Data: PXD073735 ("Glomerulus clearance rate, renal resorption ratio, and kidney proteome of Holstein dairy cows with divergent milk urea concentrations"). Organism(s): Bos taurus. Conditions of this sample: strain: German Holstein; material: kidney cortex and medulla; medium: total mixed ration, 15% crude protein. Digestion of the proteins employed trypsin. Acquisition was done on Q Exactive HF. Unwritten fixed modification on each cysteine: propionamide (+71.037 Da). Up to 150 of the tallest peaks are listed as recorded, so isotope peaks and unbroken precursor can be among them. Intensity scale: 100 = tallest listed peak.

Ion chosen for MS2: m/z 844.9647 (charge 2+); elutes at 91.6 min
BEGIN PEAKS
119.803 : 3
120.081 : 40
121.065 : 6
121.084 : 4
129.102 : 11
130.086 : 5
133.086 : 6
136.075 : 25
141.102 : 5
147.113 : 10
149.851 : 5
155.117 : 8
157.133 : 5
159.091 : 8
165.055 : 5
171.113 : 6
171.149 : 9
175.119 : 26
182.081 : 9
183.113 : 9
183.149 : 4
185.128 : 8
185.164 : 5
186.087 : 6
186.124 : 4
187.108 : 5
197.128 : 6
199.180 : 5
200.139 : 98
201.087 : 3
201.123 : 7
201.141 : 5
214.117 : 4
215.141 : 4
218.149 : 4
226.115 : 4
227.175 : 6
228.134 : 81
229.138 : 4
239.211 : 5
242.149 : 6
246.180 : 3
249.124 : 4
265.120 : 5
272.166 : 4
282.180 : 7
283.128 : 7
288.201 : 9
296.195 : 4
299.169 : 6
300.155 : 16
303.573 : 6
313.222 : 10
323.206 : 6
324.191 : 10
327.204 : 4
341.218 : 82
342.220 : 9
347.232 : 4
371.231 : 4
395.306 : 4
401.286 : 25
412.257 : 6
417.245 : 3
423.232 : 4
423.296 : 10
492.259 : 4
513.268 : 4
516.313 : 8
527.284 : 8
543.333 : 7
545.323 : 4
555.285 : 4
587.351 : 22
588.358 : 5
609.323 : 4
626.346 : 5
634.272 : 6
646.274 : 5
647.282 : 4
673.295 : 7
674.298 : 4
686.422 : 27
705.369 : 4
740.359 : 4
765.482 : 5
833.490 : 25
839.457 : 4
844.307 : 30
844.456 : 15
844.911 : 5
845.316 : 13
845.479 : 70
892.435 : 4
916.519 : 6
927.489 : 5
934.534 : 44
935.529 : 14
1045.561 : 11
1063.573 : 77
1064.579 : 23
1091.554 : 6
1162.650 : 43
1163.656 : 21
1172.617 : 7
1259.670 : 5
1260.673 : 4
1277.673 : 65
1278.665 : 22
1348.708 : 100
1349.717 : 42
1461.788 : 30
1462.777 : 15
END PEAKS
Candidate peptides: {"NLLADVETFVADILR": "99%"}
Modified residues: none
Error: +0.2 ppm
Explained intensity: 68%
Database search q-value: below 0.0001
Source protein: Src kinase-associated phosphoprotein 2 (SKAP2, Q32LP7)
Position in protein: 19-33
Organism: Bos taurus
Order taken from the database: N1-L2
Marked peaks: 120.081 = Imm-F | 121.084 = Imm-F iso1 | 157.133 = int(LA-CO) | 171.113 = int(VA) | 175.119 = y1 | 185.128 = int(LA) | 199.180 = int(LL-CO) | 200.139 = a2 | 201.141 = a2 iso1 | 227.175 = int(LL) | 228.134 = b2 | 229.138 = b2 iso1 | 249.124 = int(TF) | 288.201 = y2 | 300.155 = int(LAD) | 313.222 = a3 | 323.206 = b3-H2O | 324.191 = b3-NH3 | 341.218 = b3 | 342.220 = b3 iso1 | 401.286 = y3 | 412.257 = b4 | 417.245 = y7++ | 516.313 = y4 | 527.284 = b5 | 587.351 = y5 | 588.358 = y5 iso1 | 609.323 = b6-NH3 | 626.346 = b6 | 686.422 = y6 | 833.490 = y7 | 916.519 = y8-H2O | 934.534 = y8 | 935.529 = y8 iso1 | 1045.561 = y9-H2O | 1063.573 = y9 | 1064.579 = y9 iso1 | 1162.650 = y10 | 1163.656 = y10 iso1 | 1259.670 = y11-H2O | 1260.673 = y11-H2O iso1 | 1277.673 = y11 | 1278.665 = y11 iso1 | 1348.708 = y12 | 1349.717 = y12 iso1 | 1461.788 = y13